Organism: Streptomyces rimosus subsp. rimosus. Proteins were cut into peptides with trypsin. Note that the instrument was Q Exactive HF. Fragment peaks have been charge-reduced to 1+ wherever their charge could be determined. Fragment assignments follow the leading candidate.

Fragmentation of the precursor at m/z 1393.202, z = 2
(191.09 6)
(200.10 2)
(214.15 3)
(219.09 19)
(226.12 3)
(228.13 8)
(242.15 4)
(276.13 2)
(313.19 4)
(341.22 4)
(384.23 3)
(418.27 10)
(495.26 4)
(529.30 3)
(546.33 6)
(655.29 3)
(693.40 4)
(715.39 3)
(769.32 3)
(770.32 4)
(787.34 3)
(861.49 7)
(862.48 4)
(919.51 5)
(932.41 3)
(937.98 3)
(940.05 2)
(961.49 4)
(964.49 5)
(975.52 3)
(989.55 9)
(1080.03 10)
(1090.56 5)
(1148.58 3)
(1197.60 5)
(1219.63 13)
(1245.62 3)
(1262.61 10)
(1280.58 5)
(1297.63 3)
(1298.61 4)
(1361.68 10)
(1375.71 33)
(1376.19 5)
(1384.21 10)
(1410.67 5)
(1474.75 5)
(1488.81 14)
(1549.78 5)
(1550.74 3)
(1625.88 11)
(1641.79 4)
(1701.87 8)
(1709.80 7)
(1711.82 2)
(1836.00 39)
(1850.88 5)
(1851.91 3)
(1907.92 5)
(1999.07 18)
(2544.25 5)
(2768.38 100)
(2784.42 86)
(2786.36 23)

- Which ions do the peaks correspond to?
  214.15 is a2, 226.12 is internal AGP, 242.15 is b2, 313.19 is b3, 384.23 is b4, 418.27 is y4, 495.26 is b5-NH3, 529.30 is y5-NH3, 546.33 is y5, 655.29 is b6-NH3, 693.40 is y6, 769.32 is b7-H2O, 770.32 is b7-NH3, 787.34 is b7, 861.49 is y8, 989.55 is y10, 1219.63 is y12, 1280.58 is b11-NH3, 1375.71 is y14, 1384.21 is prec-H2O(2+), 1410.67 is b12, 1488.81 is y15, 1625.88 is y16, 1836.00 is y18, 1850.88 is b17-NH3, 1907.92 is b18-NH3, 1999.07 is y19, 2544.25 is y24

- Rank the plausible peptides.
  QLAAQC[Carbamidomethyl]DYPLHLGVTEAGPAFQGTIK
Probability correct: 99%
Could also be: none found

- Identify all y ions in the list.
  y4, y5, y6, y8, y10, y12, y14, y15, y16, y18, y19 and y24.

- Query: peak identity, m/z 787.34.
  Peak at m/z 787.34, assigned b7: the first 7 residues (QLAAQCD), charge 1+.

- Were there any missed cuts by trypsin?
  Count: 0.